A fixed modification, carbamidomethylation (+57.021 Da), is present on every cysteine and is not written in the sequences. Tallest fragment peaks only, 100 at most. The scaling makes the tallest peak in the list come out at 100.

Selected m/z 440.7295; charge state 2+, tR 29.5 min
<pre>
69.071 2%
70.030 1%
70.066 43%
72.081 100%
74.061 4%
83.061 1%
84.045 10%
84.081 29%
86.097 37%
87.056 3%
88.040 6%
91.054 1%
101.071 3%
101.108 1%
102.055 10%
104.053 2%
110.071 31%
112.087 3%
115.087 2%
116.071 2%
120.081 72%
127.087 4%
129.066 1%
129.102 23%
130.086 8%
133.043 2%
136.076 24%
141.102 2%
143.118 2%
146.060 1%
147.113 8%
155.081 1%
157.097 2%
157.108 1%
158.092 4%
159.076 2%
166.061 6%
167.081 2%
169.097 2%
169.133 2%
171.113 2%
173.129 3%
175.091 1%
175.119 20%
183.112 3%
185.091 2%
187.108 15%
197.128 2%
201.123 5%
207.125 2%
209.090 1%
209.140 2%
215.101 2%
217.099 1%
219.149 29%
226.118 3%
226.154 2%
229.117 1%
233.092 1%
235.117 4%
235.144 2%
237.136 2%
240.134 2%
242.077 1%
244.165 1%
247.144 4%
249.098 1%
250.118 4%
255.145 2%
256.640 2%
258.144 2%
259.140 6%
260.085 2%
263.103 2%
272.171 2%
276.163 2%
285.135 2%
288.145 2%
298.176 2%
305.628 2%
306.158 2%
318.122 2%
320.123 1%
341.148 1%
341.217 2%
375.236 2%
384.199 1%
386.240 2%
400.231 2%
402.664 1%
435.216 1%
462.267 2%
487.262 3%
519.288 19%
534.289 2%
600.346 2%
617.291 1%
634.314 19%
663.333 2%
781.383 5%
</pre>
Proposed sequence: VFDGSVTR
Match confidence: almost certain
Modified residues: none | Formula: C38H61N11O13 | Calculated monoisotopic mass: 879.4450 Da | Mass error: -0.7 ppm | Backbone bonds with an ion: 7 of 7 | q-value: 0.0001
Peak labels:
Imm-V: 72.08
Imm-T: 74.06
Imm-D: 88.04
Imm-R-17: 112.09
Imm-F: 120.08
y1-18: 157.11
y1-17: 158.09
int SV-18: 169.10
int VT-28: 173.13
y1: 175.12
int VT-18: 183.11
int SV: 187.11
int VT: 201.12
a2: 219.15
int DGS-18: 242.08
b2: 247.14
y2-17: 259.14
int DGS: 260.09
int FD: 263.10
y2: 276.16
int FDG: 320.12
y3: 375.24
y4: 462.27
y5: 519.29
y6-17: 617.29
y6: 634.31
y7: 781.38

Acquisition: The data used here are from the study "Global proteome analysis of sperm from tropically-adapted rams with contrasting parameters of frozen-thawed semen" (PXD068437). The sample was taken from Ovis aries. Experimental condition: strain: hair sheep. The protease here was trypsin. Mass spectrometer used: Q Exactive Plus.